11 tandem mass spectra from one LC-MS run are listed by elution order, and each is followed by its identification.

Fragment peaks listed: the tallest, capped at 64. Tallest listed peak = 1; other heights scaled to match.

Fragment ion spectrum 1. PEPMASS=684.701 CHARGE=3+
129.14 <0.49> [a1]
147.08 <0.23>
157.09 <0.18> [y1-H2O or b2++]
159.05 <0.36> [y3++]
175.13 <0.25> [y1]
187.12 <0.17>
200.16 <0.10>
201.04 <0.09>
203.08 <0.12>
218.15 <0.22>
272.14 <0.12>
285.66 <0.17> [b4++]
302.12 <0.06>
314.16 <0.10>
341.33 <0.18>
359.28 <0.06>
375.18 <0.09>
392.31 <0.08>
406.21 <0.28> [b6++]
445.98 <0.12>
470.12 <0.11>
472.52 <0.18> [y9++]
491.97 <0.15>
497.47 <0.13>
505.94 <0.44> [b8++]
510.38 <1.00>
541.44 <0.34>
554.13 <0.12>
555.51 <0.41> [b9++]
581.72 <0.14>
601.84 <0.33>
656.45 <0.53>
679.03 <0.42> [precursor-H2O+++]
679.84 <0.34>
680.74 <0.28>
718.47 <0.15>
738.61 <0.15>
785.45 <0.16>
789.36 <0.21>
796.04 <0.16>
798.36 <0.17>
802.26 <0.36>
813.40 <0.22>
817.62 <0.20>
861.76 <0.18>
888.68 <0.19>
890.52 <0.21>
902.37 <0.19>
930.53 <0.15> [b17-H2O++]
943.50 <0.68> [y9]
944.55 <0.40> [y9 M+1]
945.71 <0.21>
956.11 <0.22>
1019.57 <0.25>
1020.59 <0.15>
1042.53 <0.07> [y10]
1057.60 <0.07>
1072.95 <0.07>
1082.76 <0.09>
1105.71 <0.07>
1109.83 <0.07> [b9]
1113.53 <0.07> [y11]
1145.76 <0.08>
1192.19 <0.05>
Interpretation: RRQEQIQAVPIANCQAAR
Estimated confidence: 0.90
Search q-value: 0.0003
Order not fixed by the main ion series: R1-E4, Q5-I6, P10-Q15

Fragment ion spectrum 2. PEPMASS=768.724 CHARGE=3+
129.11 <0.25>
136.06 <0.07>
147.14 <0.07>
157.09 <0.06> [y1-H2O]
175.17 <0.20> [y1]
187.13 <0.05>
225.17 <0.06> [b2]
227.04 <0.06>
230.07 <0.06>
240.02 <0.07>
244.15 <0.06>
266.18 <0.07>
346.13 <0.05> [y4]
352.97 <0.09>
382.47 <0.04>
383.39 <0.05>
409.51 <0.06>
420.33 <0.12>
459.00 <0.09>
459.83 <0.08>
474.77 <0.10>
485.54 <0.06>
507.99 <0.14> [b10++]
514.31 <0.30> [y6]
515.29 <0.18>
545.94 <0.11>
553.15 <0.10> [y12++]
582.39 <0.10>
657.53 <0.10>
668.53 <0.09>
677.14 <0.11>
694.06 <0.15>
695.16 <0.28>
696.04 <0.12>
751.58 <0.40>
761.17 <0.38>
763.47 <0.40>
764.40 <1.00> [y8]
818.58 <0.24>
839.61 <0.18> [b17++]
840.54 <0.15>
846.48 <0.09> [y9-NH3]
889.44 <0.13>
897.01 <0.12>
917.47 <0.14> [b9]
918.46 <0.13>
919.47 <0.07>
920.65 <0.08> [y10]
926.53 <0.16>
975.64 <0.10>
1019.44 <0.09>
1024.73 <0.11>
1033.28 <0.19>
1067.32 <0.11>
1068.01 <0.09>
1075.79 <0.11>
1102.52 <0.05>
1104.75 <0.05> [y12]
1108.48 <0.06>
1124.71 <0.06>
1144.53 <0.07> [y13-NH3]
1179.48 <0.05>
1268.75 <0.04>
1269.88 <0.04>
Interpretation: SHREPGPGVPEGPSGVHIPAGGGR
Estimated confidence: 0.99
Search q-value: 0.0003
Order not fixed by the main ion series: S1-H2, R3-V9, E11-G12, P13-S14, G15-V16, P19-A20

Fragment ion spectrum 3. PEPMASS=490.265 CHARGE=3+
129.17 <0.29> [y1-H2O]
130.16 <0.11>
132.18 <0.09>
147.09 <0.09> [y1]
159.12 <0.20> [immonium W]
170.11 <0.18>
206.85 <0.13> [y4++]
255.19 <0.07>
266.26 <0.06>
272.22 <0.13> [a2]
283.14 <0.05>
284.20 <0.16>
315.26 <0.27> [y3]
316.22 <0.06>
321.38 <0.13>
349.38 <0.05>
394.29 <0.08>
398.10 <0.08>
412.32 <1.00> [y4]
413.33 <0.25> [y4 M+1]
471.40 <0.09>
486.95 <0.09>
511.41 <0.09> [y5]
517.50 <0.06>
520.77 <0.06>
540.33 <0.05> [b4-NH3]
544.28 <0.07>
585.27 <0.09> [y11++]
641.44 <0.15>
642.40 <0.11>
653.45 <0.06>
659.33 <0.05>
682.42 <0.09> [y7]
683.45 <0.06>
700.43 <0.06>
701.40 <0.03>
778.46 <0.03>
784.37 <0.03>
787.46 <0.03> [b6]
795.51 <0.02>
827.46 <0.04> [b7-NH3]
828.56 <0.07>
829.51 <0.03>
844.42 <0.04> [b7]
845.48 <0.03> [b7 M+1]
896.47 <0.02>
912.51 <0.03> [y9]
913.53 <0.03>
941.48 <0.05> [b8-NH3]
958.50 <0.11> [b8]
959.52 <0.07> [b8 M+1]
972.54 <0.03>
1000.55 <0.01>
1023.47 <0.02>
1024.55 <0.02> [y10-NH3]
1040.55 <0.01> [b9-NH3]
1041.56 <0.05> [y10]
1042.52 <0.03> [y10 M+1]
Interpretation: WLKETEGNVPPAK
Estimated confidence: 0.99
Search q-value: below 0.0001
Order not fixed by the main ion series: W1-L2, T5-E6, P11-A12

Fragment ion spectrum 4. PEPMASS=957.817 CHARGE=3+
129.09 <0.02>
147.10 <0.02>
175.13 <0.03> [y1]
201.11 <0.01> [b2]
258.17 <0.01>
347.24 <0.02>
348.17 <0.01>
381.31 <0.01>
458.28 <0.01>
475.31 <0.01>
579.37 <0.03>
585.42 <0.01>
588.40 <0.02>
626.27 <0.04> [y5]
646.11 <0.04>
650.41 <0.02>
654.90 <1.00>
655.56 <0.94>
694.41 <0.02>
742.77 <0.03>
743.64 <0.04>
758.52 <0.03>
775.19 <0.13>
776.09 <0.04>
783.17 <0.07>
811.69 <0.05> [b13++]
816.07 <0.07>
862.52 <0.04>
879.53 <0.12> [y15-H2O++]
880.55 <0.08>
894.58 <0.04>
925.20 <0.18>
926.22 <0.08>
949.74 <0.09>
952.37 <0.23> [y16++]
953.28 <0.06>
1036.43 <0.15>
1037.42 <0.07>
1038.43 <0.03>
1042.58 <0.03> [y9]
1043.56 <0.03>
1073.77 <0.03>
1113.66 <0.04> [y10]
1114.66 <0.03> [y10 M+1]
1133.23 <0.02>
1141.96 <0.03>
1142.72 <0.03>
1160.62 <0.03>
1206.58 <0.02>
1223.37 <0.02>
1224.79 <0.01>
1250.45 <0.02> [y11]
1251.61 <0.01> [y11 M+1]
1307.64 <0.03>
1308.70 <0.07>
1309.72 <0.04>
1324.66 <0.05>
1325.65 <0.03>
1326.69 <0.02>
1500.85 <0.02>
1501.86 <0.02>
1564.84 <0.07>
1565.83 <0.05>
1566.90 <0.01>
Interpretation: EAFLEHLKQKYPHHATAIMGHQER
Estimated confidence: 0.90
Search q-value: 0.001
Order not fixed by the main ion series: E1-A2, F3-K8, Q9-H13, T16-M19, G20-E23

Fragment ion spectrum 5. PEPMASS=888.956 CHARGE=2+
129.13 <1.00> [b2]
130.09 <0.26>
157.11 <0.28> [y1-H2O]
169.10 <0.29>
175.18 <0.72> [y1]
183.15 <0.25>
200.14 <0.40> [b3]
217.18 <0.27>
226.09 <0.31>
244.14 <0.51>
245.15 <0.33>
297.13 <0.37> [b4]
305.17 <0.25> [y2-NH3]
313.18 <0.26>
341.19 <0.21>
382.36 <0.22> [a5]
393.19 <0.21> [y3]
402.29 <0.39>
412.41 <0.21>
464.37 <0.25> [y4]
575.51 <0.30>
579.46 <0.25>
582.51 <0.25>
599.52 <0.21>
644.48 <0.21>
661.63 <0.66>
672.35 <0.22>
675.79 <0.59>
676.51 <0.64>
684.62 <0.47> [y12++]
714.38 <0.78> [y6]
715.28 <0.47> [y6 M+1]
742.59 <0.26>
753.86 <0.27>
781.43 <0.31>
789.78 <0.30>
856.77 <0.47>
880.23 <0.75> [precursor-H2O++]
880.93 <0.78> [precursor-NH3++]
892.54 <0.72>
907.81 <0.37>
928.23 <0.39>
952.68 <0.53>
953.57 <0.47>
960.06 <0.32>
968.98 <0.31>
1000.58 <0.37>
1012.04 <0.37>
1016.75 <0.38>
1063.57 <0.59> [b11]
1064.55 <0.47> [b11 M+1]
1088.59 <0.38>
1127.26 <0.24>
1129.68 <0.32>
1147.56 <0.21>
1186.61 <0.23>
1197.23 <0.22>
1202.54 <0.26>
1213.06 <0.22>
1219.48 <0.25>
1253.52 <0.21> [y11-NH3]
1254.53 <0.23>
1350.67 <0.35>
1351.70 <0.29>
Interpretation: AGAPLPPTRSDSYAAFR
Estimated confidence: 0.99
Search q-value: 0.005
Order not fixed by the main ion series: A1-G2, P6-D11, S12-Y13, A15-F16

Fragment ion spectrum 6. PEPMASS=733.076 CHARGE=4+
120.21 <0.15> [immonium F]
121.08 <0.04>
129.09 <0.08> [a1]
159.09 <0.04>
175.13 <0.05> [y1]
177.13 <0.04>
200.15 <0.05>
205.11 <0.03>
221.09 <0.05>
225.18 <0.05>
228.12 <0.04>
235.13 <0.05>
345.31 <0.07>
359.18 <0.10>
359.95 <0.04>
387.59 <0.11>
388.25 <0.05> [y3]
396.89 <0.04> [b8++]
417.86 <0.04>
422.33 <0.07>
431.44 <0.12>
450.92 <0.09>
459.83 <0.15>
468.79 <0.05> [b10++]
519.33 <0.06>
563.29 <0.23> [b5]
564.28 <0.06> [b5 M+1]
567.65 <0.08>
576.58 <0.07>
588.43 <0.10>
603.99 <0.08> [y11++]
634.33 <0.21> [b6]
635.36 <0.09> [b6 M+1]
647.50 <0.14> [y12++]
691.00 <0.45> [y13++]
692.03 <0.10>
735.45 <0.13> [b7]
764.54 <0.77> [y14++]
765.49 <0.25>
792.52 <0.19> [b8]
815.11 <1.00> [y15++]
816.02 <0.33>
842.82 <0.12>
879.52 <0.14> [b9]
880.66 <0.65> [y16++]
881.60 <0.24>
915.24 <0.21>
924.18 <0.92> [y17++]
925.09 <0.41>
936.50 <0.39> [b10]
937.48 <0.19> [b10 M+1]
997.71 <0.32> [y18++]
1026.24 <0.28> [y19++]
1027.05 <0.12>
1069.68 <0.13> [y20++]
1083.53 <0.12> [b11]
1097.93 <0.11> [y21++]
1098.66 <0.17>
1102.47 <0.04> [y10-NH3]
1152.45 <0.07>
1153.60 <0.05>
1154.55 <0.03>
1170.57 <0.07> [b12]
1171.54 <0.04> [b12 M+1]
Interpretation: RGSFDATGSGFSMTFSSSSYSSSGYGRR
Estimated confidence: 0.99
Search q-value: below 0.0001
Order not fixed by the main ion series: R1-D5, S18-Y25, G26-R27

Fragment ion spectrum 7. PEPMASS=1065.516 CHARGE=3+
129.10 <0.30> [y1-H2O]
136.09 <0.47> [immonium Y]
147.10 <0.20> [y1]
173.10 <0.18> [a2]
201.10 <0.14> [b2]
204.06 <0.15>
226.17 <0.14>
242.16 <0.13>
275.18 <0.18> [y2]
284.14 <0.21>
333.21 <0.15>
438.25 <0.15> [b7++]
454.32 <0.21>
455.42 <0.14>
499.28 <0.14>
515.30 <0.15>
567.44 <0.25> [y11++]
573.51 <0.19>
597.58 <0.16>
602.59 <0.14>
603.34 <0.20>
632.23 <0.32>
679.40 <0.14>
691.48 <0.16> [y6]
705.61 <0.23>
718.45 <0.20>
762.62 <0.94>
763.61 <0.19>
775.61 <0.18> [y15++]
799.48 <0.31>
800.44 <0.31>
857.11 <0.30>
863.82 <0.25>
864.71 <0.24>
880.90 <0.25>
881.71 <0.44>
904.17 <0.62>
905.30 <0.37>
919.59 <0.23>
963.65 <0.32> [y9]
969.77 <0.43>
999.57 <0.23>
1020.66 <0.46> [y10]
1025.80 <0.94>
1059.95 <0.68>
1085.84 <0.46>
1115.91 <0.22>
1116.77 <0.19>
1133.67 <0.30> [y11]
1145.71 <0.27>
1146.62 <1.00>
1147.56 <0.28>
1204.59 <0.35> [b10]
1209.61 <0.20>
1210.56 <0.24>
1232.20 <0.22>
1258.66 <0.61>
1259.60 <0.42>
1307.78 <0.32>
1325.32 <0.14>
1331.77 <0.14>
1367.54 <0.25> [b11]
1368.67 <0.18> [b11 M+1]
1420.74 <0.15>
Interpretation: TVFRQENVDDYYDTGEELGSGQFAVVKK
Estimated confidence: 0.90
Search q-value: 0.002
Order not fixed by the main ion series: T1-V2, F3-N7, V8-D10, Y12-D13, T14-E17, S20-Q22, F23-V26

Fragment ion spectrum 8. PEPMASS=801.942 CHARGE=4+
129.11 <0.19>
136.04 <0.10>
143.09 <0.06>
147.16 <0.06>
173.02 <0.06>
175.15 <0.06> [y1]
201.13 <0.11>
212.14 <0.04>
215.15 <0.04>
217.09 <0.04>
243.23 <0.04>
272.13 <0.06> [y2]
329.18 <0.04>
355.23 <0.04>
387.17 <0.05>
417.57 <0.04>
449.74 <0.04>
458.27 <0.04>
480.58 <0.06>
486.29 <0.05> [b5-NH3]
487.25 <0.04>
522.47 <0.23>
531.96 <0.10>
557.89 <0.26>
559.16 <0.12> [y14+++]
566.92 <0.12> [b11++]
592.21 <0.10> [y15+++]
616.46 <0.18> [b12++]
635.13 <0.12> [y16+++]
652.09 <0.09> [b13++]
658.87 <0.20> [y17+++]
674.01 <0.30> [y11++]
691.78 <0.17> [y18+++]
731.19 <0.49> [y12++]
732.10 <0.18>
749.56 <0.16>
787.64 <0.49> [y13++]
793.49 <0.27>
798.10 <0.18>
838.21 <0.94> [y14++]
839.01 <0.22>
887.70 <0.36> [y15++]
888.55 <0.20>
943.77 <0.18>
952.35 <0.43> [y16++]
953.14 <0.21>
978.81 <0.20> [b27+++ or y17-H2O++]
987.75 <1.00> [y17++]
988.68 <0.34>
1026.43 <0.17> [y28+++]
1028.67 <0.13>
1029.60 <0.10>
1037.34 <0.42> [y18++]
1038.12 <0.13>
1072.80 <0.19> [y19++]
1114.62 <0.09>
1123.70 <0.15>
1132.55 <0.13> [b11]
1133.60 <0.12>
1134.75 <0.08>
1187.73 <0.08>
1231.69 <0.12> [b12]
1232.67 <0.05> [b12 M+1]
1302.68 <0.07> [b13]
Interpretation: KSSSLESLQTAVAEVTLNGNIPFHRPRPR
Estimated confidence: 0.90
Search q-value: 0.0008
Order not fixed by the main ion series: S2-T10, G19-R27

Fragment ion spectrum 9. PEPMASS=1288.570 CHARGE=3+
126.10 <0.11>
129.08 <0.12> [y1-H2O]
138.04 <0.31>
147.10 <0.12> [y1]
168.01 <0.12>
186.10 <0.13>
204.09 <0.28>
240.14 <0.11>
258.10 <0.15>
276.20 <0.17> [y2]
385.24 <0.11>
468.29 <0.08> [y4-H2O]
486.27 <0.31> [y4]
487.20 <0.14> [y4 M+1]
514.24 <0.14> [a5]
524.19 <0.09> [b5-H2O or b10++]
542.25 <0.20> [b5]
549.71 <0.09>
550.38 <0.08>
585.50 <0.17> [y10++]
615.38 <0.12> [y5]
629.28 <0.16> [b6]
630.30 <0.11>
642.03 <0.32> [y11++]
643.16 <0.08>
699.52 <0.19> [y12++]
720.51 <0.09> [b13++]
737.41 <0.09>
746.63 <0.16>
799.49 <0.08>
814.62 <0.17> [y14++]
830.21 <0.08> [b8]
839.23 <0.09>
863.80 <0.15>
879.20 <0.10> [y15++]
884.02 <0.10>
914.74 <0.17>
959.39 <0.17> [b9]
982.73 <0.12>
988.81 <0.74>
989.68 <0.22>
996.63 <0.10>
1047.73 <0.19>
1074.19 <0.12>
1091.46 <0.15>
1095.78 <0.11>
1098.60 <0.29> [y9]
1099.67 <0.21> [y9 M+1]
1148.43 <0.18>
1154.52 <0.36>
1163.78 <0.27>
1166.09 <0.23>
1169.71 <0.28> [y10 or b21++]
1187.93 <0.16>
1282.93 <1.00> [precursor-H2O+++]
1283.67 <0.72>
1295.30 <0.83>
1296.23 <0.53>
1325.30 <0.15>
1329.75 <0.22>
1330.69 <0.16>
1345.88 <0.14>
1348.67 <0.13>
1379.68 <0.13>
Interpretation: TDSTHSSNESEYTFSSEFAETEDIAPRTEEPIEK
Estimated confidence: 0.99
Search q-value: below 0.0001
Order not fixed by the main ion series: T1-H5, S7-N8, S10-T13, F14-A19, T21-E22, P26-E29, P31-I32

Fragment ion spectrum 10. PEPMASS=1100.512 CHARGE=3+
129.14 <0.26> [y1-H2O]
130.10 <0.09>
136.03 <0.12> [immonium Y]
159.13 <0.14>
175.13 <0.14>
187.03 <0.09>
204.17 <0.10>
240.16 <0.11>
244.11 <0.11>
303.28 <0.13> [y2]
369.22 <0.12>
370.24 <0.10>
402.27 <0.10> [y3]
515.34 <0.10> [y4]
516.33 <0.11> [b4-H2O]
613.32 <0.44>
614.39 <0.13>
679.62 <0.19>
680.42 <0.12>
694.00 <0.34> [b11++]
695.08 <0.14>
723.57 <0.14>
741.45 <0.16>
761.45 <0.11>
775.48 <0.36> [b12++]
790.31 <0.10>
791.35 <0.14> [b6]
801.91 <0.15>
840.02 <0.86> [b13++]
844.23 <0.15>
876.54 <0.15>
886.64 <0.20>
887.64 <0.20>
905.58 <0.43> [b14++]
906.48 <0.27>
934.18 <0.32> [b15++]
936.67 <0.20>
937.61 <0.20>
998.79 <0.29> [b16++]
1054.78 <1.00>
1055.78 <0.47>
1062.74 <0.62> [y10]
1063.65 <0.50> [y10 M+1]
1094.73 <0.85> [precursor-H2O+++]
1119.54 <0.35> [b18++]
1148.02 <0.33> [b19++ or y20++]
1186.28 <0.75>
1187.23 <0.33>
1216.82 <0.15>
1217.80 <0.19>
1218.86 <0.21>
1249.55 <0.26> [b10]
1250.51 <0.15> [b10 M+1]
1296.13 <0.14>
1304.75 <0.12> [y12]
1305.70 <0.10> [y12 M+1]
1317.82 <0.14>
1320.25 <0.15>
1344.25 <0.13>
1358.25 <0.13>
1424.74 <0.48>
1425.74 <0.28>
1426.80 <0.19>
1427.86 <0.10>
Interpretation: [Acetyl]-STFRQEDVEDHYEMGEELGSGQFAIVRK
Estimated confidence: 0.99
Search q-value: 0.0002
Order not fixed by the main ion series: S1-E6, D7-D10, E17-L18, G19-A24, R27-K28

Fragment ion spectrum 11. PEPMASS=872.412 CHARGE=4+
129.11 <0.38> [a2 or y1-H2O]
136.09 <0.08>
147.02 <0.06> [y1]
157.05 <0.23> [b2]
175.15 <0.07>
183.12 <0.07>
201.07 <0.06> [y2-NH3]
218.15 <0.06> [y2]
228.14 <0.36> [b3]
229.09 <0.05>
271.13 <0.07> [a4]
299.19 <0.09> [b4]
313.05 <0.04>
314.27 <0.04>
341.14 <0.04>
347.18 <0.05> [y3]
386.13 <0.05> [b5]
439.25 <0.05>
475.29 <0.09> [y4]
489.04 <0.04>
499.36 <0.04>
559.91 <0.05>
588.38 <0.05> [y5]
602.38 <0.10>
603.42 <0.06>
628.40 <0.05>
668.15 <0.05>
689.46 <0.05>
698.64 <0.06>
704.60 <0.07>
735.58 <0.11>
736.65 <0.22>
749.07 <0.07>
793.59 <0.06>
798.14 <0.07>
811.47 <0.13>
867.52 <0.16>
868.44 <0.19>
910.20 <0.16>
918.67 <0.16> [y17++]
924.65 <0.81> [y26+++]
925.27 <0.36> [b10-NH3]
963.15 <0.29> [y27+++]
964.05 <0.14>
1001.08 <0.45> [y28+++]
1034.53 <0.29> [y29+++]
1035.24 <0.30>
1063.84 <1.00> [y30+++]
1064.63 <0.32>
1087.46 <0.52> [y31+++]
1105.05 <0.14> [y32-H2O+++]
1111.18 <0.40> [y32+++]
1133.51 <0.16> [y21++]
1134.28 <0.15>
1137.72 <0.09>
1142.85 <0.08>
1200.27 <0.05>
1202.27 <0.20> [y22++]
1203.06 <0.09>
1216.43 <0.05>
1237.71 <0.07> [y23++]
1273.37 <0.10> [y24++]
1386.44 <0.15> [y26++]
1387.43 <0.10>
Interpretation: GVAASTNDPEAAHAMLDSARDVMEGSAMLIQEAK
Estimated confidence: 0.99
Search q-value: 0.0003
Order not fixed by the main ion series: G1-V2, P9-E10, A14-D17, S18-L29

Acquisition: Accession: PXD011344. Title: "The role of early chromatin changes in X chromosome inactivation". The sample was obtained from Mus musculus. The sample: strain: TX1072 female embryonic stem cell line or derived clone; material: embryonic stem cell nuclear extract; extract: anti-FLAG immunoprecipitation, on-bead digest. The digestion used trypsin. Run on Orbitrap Fusion, fragmented with HCD. The fragment scans are low resolution (about ±0.5 m/z).